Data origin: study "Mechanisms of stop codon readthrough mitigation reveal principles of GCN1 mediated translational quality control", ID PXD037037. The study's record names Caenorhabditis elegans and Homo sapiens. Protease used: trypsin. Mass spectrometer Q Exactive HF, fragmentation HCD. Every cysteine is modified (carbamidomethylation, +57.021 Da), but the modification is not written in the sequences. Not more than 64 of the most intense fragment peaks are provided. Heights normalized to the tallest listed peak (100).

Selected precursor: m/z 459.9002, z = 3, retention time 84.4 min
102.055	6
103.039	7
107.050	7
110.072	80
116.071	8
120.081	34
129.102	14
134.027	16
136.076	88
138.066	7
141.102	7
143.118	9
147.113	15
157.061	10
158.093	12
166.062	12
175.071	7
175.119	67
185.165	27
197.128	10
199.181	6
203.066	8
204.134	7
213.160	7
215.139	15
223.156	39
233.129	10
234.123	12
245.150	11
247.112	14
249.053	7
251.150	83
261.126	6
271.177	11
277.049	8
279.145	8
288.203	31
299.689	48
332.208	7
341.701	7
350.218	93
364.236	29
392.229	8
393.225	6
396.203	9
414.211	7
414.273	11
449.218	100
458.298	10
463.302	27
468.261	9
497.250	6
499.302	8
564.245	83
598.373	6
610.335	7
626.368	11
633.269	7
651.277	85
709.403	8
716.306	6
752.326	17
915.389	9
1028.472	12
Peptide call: none found
Neutral mass: 1376.679 Da